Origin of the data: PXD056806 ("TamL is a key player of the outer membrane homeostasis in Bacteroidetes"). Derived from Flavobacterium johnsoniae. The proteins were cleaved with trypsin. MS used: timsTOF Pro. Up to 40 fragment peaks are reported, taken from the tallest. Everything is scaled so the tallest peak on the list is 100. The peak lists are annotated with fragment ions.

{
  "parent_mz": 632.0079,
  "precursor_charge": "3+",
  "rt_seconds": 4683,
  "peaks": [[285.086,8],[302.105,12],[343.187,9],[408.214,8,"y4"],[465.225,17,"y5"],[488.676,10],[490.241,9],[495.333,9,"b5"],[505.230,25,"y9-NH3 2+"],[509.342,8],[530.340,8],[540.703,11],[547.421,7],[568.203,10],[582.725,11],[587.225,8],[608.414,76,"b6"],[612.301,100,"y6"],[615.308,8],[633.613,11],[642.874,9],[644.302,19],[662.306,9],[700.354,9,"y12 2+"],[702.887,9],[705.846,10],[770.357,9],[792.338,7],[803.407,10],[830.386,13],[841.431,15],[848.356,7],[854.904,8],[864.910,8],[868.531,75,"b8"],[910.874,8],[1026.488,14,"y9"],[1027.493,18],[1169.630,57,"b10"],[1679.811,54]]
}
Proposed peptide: KPGLVIPYWDIFGSSSK (highly likely)
Explained intensity: 53%
Backbone bonds with an ion: 7 of 16
Protein match: GCN5-related N-acetyltransferase (Fjoh_4304, A5FBV7)
Protein's organism: Flavobacterium johnsoniae
Order not shown by the fragments: K1-V5, P7-Y8, W9-D10, S14-K17